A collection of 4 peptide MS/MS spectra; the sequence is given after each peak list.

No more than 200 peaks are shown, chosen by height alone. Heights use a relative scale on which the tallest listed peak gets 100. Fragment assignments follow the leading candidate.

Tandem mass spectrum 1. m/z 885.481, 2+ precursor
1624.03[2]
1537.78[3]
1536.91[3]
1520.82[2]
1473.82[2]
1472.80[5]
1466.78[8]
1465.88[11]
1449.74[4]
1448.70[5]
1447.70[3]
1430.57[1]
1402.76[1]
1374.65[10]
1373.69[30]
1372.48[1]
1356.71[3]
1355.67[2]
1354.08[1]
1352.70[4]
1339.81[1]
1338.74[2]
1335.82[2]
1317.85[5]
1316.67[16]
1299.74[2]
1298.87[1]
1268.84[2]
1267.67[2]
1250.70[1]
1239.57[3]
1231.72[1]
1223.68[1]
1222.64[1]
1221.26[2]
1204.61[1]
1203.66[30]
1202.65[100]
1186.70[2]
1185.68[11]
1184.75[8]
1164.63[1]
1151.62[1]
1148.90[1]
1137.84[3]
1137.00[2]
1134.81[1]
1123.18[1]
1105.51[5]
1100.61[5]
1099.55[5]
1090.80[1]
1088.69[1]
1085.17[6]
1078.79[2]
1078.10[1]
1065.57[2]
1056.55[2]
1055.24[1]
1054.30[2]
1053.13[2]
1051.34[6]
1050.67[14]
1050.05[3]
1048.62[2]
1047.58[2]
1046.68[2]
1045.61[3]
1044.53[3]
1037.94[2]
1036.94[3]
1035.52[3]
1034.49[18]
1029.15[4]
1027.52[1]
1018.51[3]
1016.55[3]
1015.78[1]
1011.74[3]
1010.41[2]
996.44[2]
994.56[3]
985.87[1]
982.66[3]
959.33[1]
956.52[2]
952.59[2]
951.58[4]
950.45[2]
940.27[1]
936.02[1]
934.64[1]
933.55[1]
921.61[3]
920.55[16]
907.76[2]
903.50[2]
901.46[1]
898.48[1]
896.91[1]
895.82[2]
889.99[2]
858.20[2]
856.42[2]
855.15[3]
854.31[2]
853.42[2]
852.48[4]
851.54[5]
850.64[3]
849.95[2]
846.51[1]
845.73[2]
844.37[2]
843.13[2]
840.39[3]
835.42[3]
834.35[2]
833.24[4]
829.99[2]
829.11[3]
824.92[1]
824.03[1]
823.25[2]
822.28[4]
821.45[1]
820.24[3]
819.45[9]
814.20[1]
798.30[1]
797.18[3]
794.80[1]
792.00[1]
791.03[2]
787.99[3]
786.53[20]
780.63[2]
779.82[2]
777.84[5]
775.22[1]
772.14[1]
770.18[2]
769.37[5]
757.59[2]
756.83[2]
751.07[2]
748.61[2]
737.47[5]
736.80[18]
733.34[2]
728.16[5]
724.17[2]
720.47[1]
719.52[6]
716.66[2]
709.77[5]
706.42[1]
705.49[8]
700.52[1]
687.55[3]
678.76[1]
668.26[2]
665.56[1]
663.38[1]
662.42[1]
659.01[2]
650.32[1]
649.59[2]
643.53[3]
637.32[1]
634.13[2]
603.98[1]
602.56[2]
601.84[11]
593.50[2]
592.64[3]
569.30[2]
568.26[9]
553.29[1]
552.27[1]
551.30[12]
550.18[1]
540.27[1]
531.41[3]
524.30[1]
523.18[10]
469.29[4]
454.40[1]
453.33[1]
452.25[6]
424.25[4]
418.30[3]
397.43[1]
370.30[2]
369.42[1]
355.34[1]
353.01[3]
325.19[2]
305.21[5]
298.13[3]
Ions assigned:
305.21  y3
418.30  y4
531.41  y5
705.49  y6
819.45  y7
920.55  y8
1034.49  y9
1105.51  y10
1202.65  y11
601.84  y11²⁺
1316.67  y12
1373.69  y13
1472.80  y14
736.80  y14²⁺
786.53  y15²⁺
298.13  b3
568.26  b6
850.64  b9
951.58  b10
1239.57  b12
1352.70  b13
1465.88  b14
1536.91  b15
1016.55  y9-H2O
1185.68  y11-NH3
1356.71  y13-NH3
551.30  b6-NH3
719.52  b8-NH3
1447.70  b14-H2O
1448.70  b14-NH3
552.27  b6-NH3 13C
569.30  b6 13C
706.42  y6 13C
720.47  b8-NH3 13C
921.61  y8 13C
952.59  b10 13C
1035.52  y9 13C
1186.70  y11-NH3 13C
1203.66  y11 13C
1317.85  y12 13C
1374.65  y13 13C
1449.74  b14-NH3 13C
1466.78  b14 13C
1473.82  y14 13C
1537.78  b15 13C
Rank 1: VVVVGNPANTNC[Propionamide]LIASK
P(correct): 90%
Share of listed intensity explained: 55%
Source protein: Malate dehydrogenase, cytoplasmic (MDH1, Q5ZME2)
Position in protein: 126-142

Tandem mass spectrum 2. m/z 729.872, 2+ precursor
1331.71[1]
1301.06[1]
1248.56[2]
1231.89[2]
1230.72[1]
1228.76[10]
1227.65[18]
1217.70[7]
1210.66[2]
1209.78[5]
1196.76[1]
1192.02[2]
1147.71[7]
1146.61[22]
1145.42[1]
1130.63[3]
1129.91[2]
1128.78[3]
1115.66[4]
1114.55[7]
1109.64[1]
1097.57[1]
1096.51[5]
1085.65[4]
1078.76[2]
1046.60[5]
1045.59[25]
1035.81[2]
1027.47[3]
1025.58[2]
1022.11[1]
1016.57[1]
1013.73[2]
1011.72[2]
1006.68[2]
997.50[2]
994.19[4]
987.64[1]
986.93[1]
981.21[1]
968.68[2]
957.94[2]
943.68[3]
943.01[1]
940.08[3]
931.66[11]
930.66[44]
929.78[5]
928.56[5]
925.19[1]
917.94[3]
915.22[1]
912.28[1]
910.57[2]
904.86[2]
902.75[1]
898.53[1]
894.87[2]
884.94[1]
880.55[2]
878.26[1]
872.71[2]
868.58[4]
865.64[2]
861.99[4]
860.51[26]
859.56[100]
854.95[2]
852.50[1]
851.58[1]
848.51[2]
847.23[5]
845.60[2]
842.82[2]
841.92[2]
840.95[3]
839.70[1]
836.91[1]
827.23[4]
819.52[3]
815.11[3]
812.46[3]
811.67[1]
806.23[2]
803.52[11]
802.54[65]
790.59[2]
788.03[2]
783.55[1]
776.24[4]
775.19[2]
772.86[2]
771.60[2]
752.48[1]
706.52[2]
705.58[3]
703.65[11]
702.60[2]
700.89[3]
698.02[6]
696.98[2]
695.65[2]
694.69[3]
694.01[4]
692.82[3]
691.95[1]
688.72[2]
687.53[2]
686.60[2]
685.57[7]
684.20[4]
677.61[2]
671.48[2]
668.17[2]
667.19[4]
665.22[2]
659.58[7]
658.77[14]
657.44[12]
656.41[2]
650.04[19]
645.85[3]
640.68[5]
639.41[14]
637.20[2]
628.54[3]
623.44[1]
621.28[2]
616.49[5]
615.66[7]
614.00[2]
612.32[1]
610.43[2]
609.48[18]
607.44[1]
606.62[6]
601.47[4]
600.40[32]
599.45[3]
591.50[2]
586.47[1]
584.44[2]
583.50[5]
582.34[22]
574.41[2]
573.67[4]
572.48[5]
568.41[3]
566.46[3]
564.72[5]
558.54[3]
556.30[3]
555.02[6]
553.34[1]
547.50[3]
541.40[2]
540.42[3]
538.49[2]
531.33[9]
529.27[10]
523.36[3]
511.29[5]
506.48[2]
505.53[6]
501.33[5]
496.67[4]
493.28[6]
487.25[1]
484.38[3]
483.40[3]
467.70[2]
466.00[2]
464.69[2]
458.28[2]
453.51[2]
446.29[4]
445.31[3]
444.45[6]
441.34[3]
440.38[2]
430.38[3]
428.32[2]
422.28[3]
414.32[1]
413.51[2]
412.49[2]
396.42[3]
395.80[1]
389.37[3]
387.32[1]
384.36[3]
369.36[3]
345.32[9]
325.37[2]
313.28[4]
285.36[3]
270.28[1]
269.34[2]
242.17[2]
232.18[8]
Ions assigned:
232.18  y2
345.32  y3
444.45  y4
531.33  y5
802.54  y7
859.56  y8
930.66  y9
1045.59  y10
1146.61  y11
1217.70  y12
609.48  y12²⁺
658.77  y13²⁺
313.28  b4
529.27  b6
600.40  b7
657.44  b8
928.56  b10
1114.55  b12
1227.65  b13
650.04  y13-H2O²⁺
511.29  b6-H2O
582.34  b7-H2O
639.41  b8-H2O
910.57  b10-H2O
997.50  b11-H2O
285.36  a4
501.33  a6
583.50  b7-H2O 13C
601.47  b7 13C
803.52  y7 13C
860.51  y8 13C
931.66  y9 13C
1046.60  y10 13C
1115.66  b12 13C
1147.71  y11 13C
1228.76  b13 13C
Rank 1: AAVATDAGPC[Propionamide]SVIGR
P(correct): 90%
Share of listed intensity explained: 57%
Source protein: Glutathione hydrolase (GGT2, A0A8V1A0P1)
Position in protein: 146-160

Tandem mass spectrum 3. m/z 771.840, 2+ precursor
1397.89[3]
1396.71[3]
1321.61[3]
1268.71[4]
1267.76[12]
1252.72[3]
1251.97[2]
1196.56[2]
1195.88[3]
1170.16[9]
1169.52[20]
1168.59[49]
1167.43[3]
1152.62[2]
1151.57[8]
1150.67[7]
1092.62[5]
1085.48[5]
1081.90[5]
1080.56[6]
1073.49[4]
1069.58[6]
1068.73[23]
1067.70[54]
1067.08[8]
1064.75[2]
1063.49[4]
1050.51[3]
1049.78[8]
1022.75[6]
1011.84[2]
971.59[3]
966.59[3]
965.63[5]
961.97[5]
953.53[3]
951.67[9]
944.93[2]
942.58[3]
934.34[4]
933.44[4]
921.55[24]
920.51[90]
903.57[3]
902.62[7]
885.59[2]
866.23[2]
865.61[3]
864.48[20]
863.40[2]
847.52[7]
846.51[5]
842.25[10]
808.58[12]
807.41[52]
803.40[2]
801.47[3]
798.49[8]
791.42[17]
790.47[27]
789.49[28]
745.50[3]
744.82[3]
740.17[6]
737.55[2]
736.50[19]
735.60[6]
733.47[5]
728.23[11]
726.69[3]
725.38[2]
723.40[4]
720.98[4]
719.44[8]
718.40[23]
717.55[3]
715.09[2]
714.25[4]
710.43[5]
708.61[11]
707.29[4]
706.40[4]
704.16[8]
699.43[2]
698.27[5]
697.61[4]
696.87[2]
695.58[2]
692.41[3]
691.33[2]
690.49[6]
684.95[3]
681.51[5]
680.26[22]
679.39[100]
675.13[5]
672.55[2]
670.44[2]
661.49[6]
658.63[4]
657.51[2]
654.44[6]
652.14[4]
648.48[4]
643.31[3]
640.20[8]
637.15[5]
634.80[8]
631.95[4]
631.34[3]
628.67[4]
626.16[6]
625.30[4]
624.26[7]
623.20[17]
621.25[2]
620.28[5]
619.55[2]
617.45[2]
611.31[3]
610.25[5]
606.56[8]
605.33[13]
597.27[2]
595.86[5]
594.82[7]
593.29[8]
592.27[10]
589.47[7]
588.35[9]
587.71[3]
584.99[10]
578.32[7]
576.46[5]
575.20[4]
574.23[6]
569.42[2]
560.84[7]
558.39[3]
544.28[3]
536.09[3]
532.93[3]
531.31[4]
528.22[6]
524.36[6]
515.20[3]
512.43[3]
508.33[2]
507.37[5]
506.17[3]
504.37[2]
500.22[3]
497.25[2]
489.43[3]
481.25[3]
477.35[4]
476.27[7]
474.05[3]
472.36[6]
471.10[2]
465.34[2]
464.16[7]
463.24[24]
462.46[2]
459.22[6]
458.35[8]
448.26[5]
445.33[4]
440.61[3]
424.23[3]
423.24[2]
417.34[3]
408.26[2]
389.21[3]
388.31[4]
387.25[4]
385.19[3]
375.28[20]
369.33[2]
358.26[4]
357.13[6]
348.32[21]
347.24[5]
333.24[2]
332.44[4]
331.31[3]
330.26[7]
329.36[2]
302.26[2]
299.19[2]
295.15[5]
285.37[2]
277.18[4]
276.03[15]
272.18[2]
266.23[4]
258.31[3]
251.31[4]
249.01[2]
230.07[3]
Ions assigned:
348.32  y4
463.24  y5
592.27  y6
679.39  y7
807.41  y8
920.51  y9
1067.70  y10
1168.59  y11
584.99  y11²⁺
1267.76  y12
276.03  b2
375.28  b3
476.27  b4
623.20  b5
736.50  b6
864.48  b7
951.67  b8
1080.56  b9
1396.71  b13
789.49  y8-H2O
458.35  b4-H2O
605.33  b5-H2O
718.40  b6-H2O
347.24  a3
708.61  a6
464.16  y5 13C
624.26  b5 13C
680.26  y7 13C
737.55  b6 13C
808.58  y8 13C
865.61  b7 13C
921.55  y9 13C
1068.73  y10 13C
1169.52  y11 13C
1268.71  y12 13C
1397.89  b13 13C
Rank 1: C[Carbamidomethyl]N[Deamidated]VTFLQSEDGSGK
P(correct): 98%
Share of listed intensity explained: 51%
Source protein: hexokinase (HK3, A0A8V0Y5M6)
Position in protein: 1020-1033

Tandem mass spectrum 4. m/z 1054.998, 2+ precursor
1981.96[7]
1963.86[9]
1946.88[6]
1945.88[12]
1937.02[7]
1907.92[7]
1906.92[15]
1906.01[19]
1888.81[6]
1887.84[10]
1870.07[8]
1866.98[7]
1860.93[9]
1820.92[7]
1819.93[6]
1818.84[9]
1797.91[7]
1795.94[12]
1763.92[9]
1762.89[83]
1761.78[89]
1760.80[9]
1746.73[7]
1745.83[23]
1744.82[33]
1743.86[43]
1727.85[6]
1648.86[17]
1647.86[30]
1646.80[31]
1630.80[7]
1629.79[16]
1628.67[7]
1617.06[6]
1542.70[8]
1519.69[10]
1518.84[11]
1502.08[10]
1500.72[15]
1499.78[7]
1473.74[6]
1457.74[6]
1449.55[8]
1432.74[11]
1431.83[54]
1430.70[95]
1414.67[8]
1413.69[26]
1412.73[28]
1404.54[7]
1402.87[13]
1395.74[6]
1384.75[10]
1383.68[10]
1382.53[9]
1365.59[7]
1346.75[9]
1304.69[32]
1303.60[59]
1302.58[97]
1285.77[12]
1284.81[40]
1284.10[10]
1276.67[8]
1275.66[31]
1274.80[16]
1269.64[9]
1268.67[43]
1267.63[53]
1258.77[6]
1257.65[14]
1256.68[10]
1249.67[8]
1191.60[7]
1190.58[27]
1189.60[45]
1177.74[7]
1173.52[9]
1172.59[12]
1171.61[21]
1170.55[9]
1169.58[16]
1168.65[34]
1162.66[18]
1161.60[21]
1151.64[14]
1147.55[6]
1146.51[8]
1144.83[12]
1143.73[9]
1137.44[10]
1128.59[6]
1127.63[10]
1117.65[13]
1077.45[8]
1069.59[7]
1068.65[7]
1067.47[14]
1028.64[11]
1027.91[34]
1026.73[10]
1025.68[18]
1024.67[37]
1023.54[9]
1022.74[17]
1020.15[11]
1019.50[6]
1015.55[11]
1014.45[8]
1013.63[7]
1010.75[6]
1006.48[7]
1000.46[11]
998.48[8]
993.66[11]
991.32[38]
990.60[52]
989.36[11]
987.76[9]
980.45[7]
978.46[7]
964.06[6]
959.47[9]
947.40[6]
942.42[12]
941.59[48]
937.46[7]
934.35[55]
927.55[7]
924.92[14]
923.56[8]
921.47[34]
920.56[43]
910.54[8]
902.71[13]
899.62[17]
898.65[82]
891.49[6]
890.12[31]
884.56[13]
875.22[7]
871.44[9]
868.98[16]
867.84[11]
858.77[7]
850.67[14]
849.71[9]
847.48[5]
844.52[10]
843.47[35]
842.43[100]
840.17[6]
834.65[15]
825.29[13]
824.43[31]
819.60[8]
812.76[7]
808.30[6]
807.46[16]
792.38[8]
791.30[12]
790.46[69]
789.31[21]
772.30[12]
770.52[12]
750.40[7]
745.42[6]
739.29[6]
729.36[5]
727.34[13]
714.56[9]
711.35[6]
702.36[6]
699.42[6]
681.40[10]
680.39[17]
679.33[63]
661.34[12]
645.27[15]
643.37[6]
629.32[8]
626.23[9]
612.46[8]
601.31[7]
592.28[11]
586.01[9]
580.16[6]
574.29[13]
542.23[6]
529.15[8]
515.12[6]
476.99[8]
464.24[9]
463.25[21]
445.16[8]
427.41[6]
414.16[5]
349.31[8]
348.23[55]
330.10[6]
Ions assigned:
348.23  y4
463.25  y5
592.28  y6
679.33  y7
807.46  y8
920.56  y9
1067.47  y10
1168.65  y11
1267.63  y12
1382.53  y13
1542.70  y14
1795.94  y16
898.65  y16²⁺
1866.98  y17
990.60  y18²⁺
727.34  b6
842.43  b7
941.59  b8
1189.60  b10
1302.58  b11
1430.70  b12
1646.80  b14
1761.78  b15
1818.84  b16
1906.01  b17
445.16  y5-H2O
574.29  y6-H2O
661.34  y7-H2O
1249.67  y12-H2O
1365.59  y13-NH3
824.43  b7-H2O
923.56  b8-H2O
1171.61  b10-H2O
1412.73  b12-H2O
1499.78  b13-H2O
1500.72  b13-NH3
1629.79  b14-NH3
1743.86  b15-H2O
1887.84  b17-H2O
1945.88  b18-NH3
699.42  a6
1161.60  a10
464.24  y5 13C
680.39  y7 13C
808.30  y8 13C
843.47  b7 13C
942.42  b8 13C
1068.65  y10 13C
1169.58  y11 13C
1190.58  b10 13C
1268.67  y12 13C
1303.60  b11 13C
1431.83  b12 13C
1630.80  b14-NH3 13C
1647.86  b14 13C
1744.82  b15-H2O 13C
1762.89  b15 13C
1819.93  b16 13C
1906.92  b17 13C
1946.88  b18-NH3 13C
Rank 1: ELAPRC[Carbamidomethyl]N[Deamidated]VTFLQSEDGSGK
P(correct): 98%
Share of listed intensity explained: 52%
Source protein: hexokinase (HK3, A0A8V0Y5M6)
Position in protein: 1015-1033

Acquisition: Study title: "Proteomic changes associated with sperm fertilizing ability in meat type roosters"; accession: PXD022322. Organism(s): Gallus gallus. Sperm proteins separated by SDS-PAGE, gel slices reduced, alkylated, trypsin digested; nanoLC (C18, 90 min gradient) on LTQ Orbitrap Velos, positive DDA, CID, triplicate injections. Digested with trypsin. MS/MS acquired on LTQ Orbitrap Velos. Fragment tolerance: 0.5 m/z.